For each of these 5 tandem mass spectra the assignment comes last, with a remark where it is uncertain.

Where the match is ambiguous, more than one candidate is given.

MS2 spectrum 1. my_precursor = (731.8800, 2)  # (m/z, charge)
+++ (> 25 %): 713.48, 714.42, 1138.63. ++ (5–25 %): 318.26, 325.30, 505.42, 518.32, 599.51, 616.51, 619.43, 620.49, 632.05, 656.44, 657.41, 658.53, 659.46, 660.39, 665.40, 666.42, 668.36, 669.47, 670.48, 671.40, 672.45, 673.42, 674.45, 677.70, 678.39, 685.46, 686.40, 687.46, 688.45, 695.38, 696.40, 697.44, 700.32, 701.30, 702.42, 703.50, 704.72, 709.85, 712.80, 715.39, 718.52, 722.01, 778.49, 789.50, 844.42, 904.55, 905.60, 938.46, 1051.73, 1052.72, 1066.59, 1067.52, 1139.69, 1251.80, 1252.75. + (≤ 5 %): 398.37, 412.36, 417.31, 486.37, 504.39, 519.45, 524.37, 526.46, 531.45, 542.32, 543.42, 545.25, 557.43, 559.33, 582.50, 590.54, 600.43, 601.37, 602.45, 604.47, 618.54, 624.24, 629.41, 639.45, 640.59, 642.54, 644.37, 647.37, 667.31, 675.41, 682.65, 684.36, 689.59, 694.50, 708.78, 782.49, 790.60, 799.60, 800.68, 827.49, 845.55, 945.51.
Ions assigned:
318.26 y3 +GNK
417.31 y4 +V
518.32 y5 +T
619.43 y6 +T
718.52 y7 +V
789.50 y8 +A
904.55 y9 +D
1051.73 y10 +F
1138.63 y11 +S
1251.80 y12 +L
325.30 b3 +PNL
412.36 b4 +S
559.33 b5 +F
674.45 b6 +D
844.42 b8 +AV
945.51 b9 +T
602.45 y6-NH3
542.32 b5-NH3
656.44 b6-H2O
657.41 b6-NH3
827.49 b8-NH3
531.45 a5
519.45 y5 isotope
620.49 y6 isotope
675.41 b6 isotope
790.60 y8 isotope
845.55 b8 isotope
905.60 y9 isotope
1052.72 y10 isotope
1139.69 y11 isotope
1252.75 y12 isotope
Matches:
* PNLSFDAVTTVGNK [high]
Error: -0.6 ppm
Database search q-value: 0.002
Source protein: Macrophage metalloelastase (MMP12, P39900)

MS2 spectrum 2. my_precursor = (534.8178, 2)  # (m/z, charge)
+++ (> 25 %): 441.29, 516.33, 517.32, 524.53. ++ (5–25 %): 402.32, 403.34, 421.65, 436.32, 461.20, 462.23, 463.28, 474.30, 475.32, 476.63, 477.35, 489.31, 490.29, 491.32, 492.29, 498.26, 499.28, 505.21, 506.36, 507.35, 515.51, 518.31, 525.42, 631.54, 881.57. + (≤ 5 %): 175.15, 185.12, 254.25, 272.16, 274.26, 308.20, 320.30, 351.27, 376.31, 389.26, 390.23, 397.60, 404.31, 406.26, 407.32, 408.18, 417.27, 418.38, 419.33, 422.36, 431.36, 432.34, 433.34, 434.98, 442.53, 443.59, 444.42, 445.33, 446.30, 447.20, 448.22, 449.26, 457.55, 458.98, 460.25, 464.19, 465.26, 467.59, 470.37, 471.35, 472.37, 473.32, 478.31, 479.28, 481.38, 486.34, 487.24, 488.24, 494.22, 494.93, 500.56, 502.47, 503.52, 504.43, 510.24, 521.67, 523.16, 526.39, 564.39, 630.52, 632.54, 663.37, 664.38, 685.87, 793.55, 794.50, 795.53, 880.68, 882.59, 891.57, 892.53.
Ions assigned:
175.15 y1 +R
516.33 y4 +KNV
881.57 y7 +VHE
441.29 y7^2+
476.63 y8^2+ +A
891.57 b8
499.28 y4-NH3
524.53 precursor-H2O^2+
882.59 y7 isotope
892.53 b8 isotope
Matches:
* LAVHEKNVR picked at isotope +3 [fairly high]
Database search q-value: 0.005
Source protein: Autophagy-related protein 13 (ATG13, O75143)

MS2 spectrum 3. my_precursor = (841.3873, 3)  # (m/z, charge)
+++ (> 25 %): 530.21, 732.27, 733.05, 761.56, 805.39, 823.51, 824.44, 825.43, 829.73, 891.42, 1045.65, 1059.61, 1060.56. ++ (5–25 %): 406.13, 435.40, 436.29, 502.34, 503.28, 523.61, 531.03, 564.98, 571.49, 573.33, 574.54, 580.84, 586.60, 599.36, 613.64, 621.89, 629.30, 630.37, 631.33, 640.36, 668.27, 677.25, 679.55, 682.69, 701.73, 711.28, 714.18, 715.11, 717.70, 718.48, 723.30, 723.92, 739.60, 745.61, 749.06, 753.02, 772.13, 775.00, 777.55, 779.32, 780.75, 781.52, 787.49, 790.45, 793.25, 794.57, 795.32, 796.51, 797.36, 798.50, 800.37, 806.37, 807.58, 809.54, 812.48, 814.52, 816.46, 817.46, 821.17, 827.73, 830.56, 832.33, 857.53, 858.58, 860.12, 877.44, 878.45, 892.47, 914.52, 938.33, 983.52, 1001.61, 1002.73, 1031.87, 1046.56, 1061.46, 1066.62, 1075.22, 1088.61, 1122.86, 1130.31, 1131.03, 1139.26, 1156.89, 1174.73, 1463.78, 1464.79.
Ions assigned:
502.34 y4
630.37 y5 +Q
891.42 y7 +SC(+71.04)
1059.61 y9 +PA
580.84 y10^2+ +T
761.56 y13^2+ +SC(+57.02)N
1031.87 y19^2+
857.53 b8
914.52 b9 +G
1001.61 b10 +S
1088.61 b11 +S
1463.78 b14 +C(+57.02)NT
732.27 b14^2+
816.46 b16^2+ +PA
1075.22 b20^2+
1139.26 b21^2+ +Q
1174.73 b22^2+ +A
824.44 y15-H2O^2+
983.52 b10-H2O
772.13 b15-H2O^2+
807.58 b16-H2O^2+
530.21 y9^2+ or b5-H2O
787.49 y6-NH3 or y22^3+
1130.31 b21-H2O^2+ or y21^2+
892.47 y7 isotope
1002.73 b10 isotope
1060.56 y9 isotope
1464.79 b14 isotope
Matches:
* YVVVSHTAGSSC(+57.02)NTPASC(+71.04)QQQAR [medium]

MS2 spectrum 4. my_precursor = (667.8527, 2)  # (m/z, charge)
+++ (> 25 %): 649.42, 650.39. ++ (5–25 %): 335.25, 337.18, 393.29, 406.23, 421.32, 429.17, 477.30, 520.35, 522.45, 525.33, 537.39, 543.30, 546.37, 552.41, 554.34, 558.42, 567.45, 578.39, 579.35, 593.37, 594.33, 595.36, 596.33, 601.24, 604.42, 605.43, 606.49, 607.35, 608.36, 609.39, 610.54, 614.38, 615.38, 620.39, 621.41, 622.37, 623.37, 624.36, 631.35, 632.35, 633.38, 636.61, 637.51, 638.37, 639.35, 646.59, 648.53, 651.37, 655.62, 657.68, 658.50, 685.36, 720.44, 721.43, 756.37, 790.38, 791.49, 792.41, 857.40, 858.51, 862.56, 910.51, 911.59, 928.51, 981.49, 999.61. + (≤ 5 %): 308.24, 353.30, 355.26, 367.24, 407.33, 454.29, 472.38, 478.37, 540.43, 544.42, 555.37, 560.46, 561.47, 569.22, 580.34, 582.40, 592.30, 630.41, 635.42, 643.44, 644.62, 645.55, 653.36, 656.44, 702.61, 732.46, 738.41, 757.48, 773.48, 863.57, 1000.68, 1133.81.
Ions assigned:
393.29 y3 +FAR
649.42 y5 +KQ
862.56 y7 +GR
685.36 b7
631.35 y5-H2O
632.35 y5-NH3
454.29 b5-H2O
658.50 precursor-H2O^2+
633.38 y5-NH3 isotope
863.57 y7 isotope
Matches:
* EAAEAGRKQFAR picked at isotope +1 [fairly high]
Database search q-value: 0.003
Source protein: Unconventional myosin-XVIIIa (MYO18A, Q92614)

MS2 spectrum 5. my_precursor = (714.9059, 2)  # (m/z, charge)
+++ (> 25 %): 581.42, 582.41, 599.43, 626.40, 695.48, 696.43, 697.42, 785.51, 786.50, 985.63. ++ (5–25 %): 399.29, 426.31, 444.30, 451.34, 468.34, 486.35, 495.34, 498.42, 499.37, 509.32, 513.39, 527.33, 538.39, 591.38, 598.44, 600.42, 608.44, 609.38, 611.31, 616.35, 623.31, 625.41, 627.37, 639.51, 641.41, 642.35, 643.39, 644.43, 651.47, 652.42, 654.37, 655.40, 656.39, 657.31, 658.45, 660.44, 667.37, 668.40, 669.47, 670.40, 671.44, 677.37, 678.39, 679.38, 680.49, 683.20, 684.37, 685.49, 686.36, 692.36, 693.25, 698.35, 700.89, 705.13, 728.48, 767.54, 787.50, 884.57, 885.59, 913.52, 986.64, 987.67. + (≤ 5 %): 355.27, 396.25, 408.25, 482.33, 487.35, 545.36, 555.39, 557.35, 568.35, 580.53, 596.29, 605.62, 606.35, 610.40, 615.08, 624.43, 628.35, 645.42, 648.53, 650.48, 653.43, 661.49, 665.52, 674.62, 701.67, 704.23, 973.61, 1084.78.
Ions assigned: none
Matches: no confident match

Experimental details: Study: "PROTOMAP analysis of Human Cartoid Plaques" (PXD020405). The sample under study is from Homo sapiens. The study compares the proteome of ruptured (ulcerated) regions of human carotid atherosclerotic plaques with stable plaque tissue from the same specimens, using the PROTOMAP approach. Proteins were proteolysed with trypsin. Precursor fragmentation: CID. Fragments were measured at unit resolution, so match them within 0.5 m/z.